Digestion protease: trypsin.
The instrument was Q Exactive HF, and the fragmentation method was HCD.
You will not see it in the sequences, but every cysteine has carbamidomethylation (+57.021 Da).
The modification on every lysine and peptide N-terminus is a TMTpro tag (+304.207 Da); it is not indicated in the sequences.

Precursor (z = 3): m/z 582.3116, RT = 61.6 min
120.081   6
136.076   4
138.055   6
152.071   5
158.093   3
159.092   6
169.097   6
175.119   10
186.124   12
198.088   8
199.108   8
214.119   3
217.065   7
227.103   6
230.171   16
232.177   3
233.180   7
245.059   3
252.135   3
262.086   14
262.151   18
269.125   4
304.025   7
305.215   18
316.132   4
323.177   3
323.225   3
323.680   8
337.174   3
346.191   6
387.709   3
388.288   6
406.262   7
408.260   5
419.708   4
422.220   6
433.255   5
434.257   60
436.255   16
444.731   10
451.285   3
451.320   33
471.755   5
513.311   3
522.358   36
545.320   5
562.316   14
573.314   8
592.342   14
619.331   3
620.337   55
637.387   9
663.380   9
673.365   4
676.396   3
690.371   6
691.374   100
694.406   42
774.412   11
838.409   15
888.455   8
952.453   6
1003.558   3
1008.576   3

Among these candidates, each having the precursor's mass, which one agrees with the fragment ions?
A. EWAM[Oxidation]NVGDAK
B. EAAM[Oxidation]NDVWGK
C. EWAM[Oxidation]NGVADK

A
Matched b and y fragment ions: 9 for A, 3 for B and 7 for C.

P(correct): 99%
Fragment matches:
| m/z | ion |
|---|---|
| 451.320 | y1 |
| 522.358 | y2 |
| 637.387 | y3 |
| 694.406 | y4 |
| 434.257 | b1 |
| 620.337 | b2 |
| 691.374 | b3 |
| 838.409 | b4 |
| 952.453 | b5 |
| 676.396 | y4-H2O |
| 673.365 | b3-H2O |
| 774.412 | b4-CH4SO |
| 888.455 | b5-CH4SO |
| 406.262 | a1 |
| 592.342 | a2 |
| 663.380 | a3 |
| 186.124 | internal-NV-CO |
| 214.119 | internal-NV |
| 262.086 | internal-M[Oxidation]N |
| 159.092 | imm. W |
| 305.215 | tag ion |